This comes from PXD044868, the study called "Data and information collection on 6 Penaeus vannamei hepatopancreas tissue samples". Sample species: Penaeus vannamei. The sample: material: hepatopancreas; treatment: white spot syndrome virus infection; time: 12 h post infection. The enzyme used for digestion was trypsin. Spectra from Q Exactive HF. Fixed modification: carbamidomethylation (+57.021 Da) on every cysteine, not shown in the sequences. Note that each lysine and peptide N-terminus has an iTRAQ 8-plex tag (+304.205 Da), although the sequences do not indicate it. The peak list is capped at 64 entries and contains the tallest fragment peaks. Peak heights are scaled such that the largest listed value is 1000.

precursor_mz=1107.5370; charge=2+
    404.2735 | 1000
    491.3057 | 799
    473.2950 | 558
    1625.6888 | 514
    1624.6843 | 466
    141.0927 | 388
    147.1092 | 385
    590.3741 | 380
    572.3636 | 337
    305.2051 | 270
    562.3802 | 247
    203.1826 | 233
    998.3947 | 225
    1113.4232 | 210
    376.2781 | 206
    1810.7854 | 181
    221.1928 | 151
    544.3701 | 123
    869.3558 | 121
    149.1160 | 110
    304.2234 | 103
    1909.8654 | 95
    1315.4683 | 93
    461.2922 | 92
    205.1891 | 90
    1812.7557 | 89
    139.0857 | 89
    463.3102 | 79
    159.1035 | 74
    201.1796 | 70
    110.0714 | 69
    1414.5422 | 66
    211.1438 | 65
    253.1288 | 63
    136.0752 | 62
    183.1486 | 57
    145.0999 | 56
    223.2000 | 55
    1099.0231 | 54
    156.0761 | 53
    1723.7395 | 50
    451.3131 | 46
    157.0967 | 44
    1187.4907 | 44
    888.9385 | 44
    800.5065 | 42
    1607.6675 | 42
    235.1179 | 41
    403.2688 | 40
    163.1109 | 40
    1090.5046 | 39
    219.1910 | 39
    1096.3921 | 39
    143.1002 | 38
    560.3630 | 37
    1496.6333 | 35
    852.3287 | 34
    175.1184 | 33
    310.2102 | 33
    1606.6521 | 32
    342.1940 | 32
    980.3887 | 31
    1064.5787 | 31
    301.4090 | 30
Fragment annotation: 869.3558: y7 | 998.3947: y8 +E | 1113.4232: y9 +D | 1315.4683: y11 +SD | 1414.5422: y12 +V | 1624.6843: y14 +PI | 1723.7395: y15 +V | 1810.7854: y16 +S | 404.2735: b1 +V | 491.3057: b2 +S | 590.3741: b3 +V | 800.5065: b5 +PI | 888.9385: b13(2+) | 852.3287: y7-NH3 | 980.3887: y8-H2O | 1096.3921: y9-NH3 | 1606.6521: y14-H2O | 1607.6675: y14-NH3 | 473.2950: b2-H2O | 572.3636: b3-H2O | 376.2781: a1 | 463.3102: a2 | 562.3802: a3 | 1099.0231: parent-NH3(2+) | 183.1486: int(PI-CO) | 211.1438: int(PI) | 310.2102: int(VPI) | 136.0752: Imm-Y | 1625.6888: y14 iso1
Proposed sequence: VSVPIVSDDECRDAYGQ (0.99)
Calculated mass: 2213.0577 Da
Error: +0.8 ppm
Backbone bonds with an ion: 9 of 16
Specificity: one end was not made by the enzyme